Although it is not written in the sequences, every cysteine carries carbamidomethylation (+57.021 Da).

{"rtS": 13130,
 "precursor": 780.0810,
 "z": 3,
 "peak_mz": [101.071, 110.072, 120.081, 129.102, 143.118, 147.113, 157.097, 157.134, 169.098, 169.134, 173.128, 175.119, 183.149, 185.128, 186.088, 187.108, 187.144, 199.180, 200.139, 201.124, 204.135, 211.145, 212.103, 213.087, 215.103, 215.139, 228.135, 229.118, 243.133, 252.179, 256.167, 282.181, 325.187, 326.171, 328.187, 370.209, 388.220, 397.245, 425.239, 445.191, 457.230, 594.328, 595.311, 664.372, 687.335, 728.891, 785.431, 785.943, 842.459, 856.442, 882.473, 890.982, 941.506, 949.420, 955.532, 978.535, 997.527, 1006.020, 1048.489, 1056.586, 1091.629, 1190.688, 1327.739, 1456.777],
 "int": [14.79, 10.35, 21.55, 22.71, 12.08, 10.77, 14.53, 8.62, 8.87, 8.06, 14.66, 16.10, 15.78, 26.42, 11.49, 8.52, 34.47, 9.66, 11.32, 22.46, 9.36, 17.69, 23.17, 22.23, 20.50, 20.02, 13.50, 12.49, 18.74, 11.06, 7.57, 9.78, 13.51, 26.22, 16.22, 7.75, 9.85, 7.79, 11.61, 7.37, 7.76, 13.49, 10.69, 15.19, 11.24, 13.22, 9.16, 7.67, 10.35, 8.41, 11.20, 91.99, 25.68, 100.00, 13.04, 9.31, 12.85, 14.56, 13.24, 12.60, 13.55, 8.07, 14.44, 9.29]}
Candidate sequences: {"VDIETPNLEGTLTGPRLGSPSGK": "confident, 99%"}
Formula: C100H168N28O36
Bond coverage: 13 of 22
From protein: Neuroblast differentiation-associated protein AHNAK (AHNAK, Q09666)
Neutral mass: 2337.221 Da
Fragment ions: 129.102 [y1-H2O] | 147.113 [y1] | 187.108 [a2] | 204.135 [y2] | 215.103 [b2] | 325.187 [internal PNL] | 328.187 [b3] | 370.209 [y4-H2O] | 388.220 [y4] | 457.230 [b4] | 664.372 [y14 2+] | 728.891 [y15 2+] | 785.431 [y16 2+] | 842.459 [y17 2+] | 890.982 [y18 2+] | 941.506 [y19 2+] | 955.532 [y10] | 1006.020 [y20 2+] | 1056.586 [y11] | 1327.739 [y14] | 1456.777 [y15]

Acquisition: Sample origin: Homo sapiens. Sample details: material: formalin-fixed paraffin-embedded tumor tissue; clinical group: diffuse large B-cell lymphoma; mixed: patient tumor and super-SILAC cell line standard; extract: tryptic peptides, strong anion exchange fractionation. The protease used was trypsin. Fragmentation = HCD.